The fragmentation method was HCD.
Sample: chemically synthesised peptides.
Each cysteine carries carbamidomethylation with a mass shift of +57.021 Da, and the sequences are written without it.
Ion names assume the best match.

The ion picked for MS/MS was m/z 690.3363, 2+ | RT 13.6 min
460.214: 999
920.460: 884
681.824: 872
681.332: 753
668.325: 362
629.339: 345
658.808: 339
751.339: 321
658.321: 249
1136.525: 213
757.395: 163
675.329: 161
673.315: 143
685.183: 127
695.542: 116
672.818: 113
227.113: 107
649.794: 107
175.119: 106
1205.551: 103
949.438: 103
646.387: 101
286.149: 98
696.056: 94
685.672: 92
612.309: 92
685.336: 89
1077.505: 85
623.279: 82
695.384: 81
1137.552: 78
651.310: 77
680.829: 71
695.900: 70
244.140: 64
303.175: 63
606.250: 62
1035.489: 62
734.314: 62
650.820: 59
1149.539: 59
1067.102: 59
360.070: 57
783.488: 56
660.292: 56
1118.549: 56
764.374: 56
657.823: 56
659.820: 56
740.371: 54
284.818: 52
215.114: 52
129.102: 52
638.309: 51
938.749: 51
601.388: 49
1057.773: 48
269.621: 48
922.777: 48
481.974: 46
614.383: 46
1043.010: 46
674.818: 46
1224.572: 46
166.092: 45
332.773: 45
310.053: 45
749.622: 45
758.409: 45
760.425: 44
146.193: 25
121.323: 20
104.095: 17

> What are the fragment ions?
175.119 (y1 +R), 303.175 (y3 +AG), 629.339 (y6 +PTQ), 757.395 (y7 +Q), 920.460 (y8 +Y), 1035.489 (y9 +D), 1136.525 (y10 +T), 244.140 (b2 +SR), 460.214 (b4 +TD), 623.279 (b5 +Y), 751.339 (b6 +Q), 949.438 (b8 +PT), 1077.505 (b9 +Q), 1205.551 (b11 +AG), 215.114 (y2-NH3), 286.149 (y3-NH3), 612.309 (y6-NH3), 740.371 (y7-NH3), 638.309 (y11-NH3++), 227.113 (b2-NH3), 606.250 (b5-NH3), 734.314 (b6-NH3), 681.332 (parent-H2O++), 681.824 (parent-NH3++)

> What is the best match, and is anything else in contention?
SRTDYQPTQAGR (prob. 99%)

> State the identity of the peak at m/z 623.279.
The peak at m/z 623.279 is the ion b5, which here means the first 5 residues (SRTDY), charge 1+.

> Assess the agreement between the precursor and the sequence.
A theoretical m/z of 690.3367 puts the error at -0.6 ppm.

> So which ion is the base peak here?
The signal at m/z 460.214 corresponds to b4, namely the first 4 residues (SRTD), charge 1+.